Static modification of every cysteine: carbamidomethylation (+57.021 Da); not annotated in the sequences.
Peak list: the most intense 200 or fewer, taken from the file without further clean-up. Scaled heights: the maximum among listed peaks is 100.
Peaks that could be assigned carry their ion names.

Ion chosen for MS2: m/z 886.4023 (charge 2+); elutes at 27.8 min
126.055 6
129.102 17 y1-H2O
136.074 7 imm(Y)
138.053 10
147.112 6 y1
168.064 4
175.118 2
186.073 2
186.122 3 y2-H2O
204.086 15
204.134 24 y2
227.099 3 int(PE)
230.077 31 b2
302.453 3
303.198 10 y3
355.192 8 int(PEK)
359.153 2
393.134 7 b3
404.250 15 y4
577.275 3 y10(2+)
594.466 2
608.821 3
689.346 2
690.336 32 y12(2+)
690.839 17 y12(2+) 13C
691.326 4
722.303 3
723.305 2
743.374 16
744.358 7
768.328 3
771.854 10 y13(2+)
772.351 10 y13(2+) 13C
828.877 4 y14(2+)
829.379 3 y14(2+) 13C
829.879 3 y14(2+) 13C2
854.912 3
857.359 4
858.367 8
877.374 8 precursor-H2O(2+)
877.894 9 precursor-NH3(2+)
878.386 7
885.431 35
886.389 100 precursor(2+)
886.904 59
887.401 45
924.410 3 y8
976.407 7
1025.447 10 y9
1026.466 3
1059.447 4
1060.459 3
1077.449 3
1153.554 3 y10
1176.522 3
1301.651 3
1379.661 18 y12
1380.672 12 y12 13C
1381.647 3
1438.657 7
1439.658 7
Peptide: DNYPEKTCCTVTVGK
Probability: 0.99
Calculated mass: 1770.7917 Da
Precursor mass error: -0.9 ppm
Share of listed intensity explained: 56%
Precursor neutral mass: 1770.790 Da

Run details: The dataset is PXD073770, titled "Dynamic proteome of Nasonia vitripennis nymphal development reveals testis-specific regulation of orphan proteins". Organism of origin: Nasonia vitripennis. Enzyme used for proteolysis: trypsin. Acquisition instrument: Q Exactive HF.